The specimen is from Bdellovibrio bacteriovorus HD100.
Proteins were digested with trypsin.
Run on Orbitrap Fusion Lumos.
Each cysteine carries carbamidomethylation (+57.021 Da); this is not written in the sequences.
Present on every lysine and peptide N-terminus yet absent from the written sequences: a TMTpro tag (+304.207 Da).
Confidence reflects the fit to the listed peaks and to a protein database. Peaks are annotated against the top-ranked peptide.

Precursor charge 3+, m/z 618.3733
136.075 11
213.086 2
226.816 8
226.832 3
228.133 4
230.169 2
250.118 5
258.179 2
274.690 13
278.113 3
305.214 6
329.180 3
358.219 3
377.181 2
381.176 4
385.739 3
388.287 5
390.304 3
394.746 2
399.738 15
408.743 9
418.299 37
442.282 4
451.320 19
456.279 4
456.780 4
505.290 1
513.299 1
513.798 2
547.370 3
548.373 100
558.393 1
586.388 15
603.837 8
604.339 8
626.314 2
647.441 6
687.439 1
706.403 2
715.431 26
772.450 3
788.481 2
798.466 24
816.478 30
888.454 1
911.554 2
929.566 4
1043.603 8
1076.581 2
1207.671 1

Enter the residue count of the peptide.
Residues: 11.

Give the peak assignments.
m/z 136.075: Imm-Y
m/z 228.133: int IN
m/z 250.118: int NY-CO
m/z 274.690: y2²⁺
m/z 278.113: int NY
m/z 305.214: whole tag
m/z 329.180: int TIN
m/z 377.181: int NYV
m/z 390.304: a1
m/z 418.299: b1
m/z 451.320: y1
m/z 548.373: y2
m/z 558.393: a3
m/z 586.388: b3
m/z 626.314: int PAETIN
m/z 647.441: y3
m/z 687.439: a4
m/z 715.431: b4
m/z 788.481: a5
m/z 798.466: b5-H2O
m/z 816.478: b5
m/z 911.554: b6-H2O
m/z 929.566: b6
m/z 1043.603: b7

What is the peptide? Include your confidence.
LPAETINYVPK 99%

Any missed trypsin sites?
None.

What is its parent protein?
Membrane-bound lytic murein transglycosylase D (mltD, Q6MNV5), residues 215 to 225.

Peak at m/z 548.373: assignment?
The ion at m/z 548.373 is y2, corresponding to the last 2 residues (PK), charge 1+.

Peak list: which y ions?
y1, y2 and y3.